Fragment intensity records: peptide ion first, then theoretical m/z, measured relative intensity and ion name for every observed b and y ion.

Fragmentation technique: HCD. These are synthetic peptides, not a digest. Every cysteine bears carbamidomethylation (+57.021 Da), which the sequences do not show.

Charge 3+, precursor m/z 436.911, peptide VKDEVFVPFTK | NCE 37
147.11	270	y1
228.17	70	b2
246.64	240	y4^2+
248.16	829	y2
286.16	20	b5^2+
343.20	120	b3
395.23	410	y3
472.24	200	b4
492.28	999	y4
571.31	150	b5
591.35	100	y5
718.38	110	b6
738.42	20	y6

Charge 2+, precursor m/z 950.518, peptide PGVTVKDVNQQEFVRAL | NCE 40
155.08	999	b2
254.15	619	b3
355.20	320	b4
359.24	120	y3
454.27	40	b5
458.31	60	y4
605.38	200	y5
723.89	30	y12^2+
734.42	90	y6
862.48	130	y7
990.54	140	y8
1104.58	280	y9
1203.65	420	y10
1318.68	480	y11
1446.77	370	y12
1545.84	110	y13
1646.89	70	y14

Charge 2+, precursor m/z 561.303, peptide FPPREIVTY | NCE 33
182.08	519	y1
245.13	110	b2
283.13	549	y2
370.71	50	b6^2+
382.20	10	y3
420.24	40	b7^2+
470.77	20	b8^2+
487.77	260	y8^2+
498.28	20	b4
627.32	80	b5
740.41	240	b6
780.43	30	y6
839.48	549	b7
877.48	999	y7
940.53	150	b8
974.53	120	y8

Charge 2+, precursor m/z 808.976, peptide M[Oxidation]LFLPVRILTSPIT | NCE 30
120.07	70	y1
261.13	659	b2
330.20	769	y3
408.20	999	b3
417.23	170	y4
493.80	130	b8^2+
521.28	140	b4
550.34	90	b9^2+
600.86	50	b10^2+
644.38	20	b11^2+
749.45	90	b13^2+
900.55	40	y8
986.59	60	b8
1096.67	959	y10
1099.67	160	b9
1200.72	170	b10
1209.76	330	y11
1287.75	629	b11
1356.82	250	y12

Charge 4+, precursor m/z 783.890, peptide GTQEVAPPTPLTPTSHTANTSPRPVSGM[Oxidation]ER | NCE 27
287.14	14	b3
416.18	68	b4
515.25	68	b5
586.28	82	b6
647.65	14	y18^3+
751.37	55	y21^3+
785.06	27	y22^3+
817.41	41	y23^3+
849.76	999	y24^3+
873.44	178	y25^3+
970.97	55	y18^2+
1126.56	68	y21^2+
1225.61	55	y23^2+

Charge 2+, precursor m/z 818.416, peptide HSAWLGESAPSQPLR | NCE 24
175.12	140	y1
225.10	899	b2
296.14	340	b3
385.26	250	y3
482.21	430	b4
513.31	40	y4
595.30	609	b5
600.35	20	y5
652.32	100	b6
670.85	30	y12^2+
697.40	619	y6
749.89	30	y14^2+
768.44	210	y7
781.36	230	b7
855.47	420	y8
868.39	110	b8
939.43	220	b9
984.51	150	y9
1041.53	999	y10
1123.52	10	b11
1154.62	430	y11
1251.58	100	b12
1340.70	320	y12
1411.73	450	y13
1461.71	30	b14
1498.76	180	y14

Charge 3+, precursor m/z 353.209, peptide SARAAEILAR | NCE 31
158.09	130	b3^2+
159.08	40	b2
175.12	460	y1
180.12	40	y3^2+
229.13	200	b5^2+
236.67	10	y4^2+
246.16	589	y2
293.65	10	b6^2+
315.18	130	b3
359.24	999	y3
386.21	100	b4
450.27	30	y8^2+
457.25	330	b5
472.32	280	y4
485.79	70	y9^2+
586.29	999	b6
601.37	40	y5
672.40	20	y6
699.38	90	b7

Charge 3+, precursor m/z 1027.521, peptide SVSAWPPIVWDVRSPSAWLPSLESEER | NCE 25
175.12	20	y1
187.11	91	b2
274.14	40	b3
304.16	10	y2
345.18	141	b4
473.73	30	y8^2+
531.26	192	b5
628.31	30	b6
838.45	20	b8
839.44	10	b15^2+
921.97	91	y16^2+
946.45	121	y8
979.48	10	y17^2+
1059.53	20	y9
1072.52	30	y18^2+
1122.06	40	y19^2+
1178.60	10	y20^2+
1227.13	141	y21^2+
1245.61	20	y10
1275.65	999	y22^2+
1368.69	61	y23^2+
1447.73	30	y25^2+

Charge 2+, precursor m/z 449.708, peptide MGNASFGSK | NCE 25
147.11	30	y1
189.07	190	b2
234.14	30	y2
291.17	80	y3
303.11	100	b3
355.68	20	y7^2+
374.15	30	b4
438.23	70	y4
525.27	220	y5
596.30	210	y6
710.35	340	y7
767.37	999	y8

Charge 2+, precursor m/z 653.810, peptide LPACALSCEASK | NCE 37
147.11	290	y1
211.14	509	b2
234.14	509	y2
282.18	180	b3
305.18	430	y3
434.22	220	y4
442.21	90	b4
513.25	300	b5
594.26	390	y5
597.27	290	y11^2+
626.33	70	b6
681.29	999	y6
794.37	709	y7
865.41	689	y8
1002.44	20	b9
1025.44	819	y9
1096.48	719	y10
1193.53	120	y11

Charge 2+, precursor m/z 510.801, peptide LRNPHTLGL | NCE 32
132.10	30	y1
189.12	110	y2
270.19	50	b2
302.21	60	y3
309.68	420	b5^2+
360.20	999	b6^2+
384.24	120	b3
403.26	90	y4
416.74	210	b7^2+
445.25	400	b8^2+
454.26	120	y8^2+
481.29	50	b4
540.31	40	y5
618.35	390	b5
637.37	30	y6
719.39	130	b6
832.48	30	b7
889.50	30	b8
907.51	50	y8

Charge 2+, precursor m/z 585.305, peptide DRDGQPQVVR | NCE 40
175.12	629	y1
272.14	120	b2
274.19	90	y2
286.62	10	b5^2+
335.15	60	b6^2+
373.26	60	y3
387.16	140	b3
399.18	70	b7^2+
444.18	100	b4
448.71	30	b8^2+
501.31	40	y4
527.79	999	y9^2+
572.24	470	b5
598.37	629	y5
669.30	10	b6
726.43	50	y6
783.45	350	y7
797.35	240	b7
896.42	140	b8
898.47	320	y8
995.49	80	b9

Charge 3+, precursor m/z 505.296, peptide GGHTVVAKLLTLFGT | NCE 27
120.07	973	y1
177.09	999	y2
252.11	315	b3
324.16	237	y3
353.16	342	b4
375.72	131	b8^2+
432.26	579	b9^2+
452.23	473	b5
488.80	447	b10^2+
538.29	53	y5
539.32	552	b11^2+
551.29	473	b6
595.87	841	b12^2+
622.33	657	b7
669.40	368	b13^2+
697.91	105	b14^2+
750.43	210	b8
863.51	131	b9
976.59	53	b10
1077.64	53	b11
1190.73	53	b12

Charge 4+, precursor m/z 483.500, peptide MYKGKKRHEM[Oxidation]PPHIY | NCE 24
182.08	140	y1
295.17	160	y2
313.67	50	y5^2+
432.22	10	y3
435.89	270	b10^3+
468.24	110	b11^3+
500.59	50	b12^3+
503.60	20	y12^3+
515.29	20	b8^2+
529.28	20	y4
546.28	999	b13^3+
583.97	180	b14^3+
600.65	310	y14^3+
626.33	120	y5
653.33	40	b10^2+
750.38	10	b12^2+
818.91	60	b13^2+